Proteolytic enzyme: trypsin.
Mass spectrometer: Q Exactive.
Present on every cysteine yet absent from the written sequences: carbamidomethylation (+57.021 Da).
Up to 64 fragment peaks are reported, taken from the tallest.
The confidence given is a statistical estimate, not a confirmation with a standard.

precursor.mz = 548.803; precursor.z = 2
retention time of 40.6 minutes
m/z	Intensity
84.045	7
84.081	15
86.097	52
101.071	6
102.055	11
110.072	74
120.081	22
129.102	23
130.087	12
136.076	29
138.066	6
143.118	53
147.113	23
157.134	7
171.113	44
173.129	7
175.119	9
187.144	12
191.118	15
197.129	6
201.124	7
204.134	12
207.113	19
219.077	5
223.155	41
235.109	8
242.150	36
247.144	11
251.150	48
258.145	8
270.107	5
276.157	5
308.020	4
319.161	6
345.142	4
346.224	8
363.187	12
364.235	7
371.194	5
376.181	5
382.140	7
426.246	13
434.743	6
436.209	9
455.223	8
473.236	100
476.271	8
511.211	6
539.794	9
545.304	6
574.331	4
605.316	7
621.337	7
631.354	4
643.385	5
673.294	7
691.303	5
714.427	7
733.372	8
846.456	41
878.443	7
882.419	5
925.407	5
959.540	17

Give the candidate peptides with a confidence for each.
HLLQELSEK (0.99)

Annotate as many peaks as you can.
84.045 (imm(E-H2O)), 84.081 (imm(K-NH3)), 86.097 (imm(L/I)), 101.071 (imm(Q)), 102.055 (imm(E)), 110.072 (imm(H)), 129.102 (y1-H2O+), 130.087 (y1-NH3+), 147.113 (y1+), 223.155 (a2+), 251.150 (b2+), 258.145 (y2-H2O+), 276.157 (y2+), 346.224 (b3-H2O+), 363.187 (y3+), 364.235 (b3+), 371.194 (internal LQE), 476.271 (y4+), 539.794 (p-H2O++), 605.316 (y5+), 621.337 (b5+), 733.372 (y6+), 846.456 (y7+), 959.540 (y8+)

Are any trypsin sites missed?
Missed cleavages: none.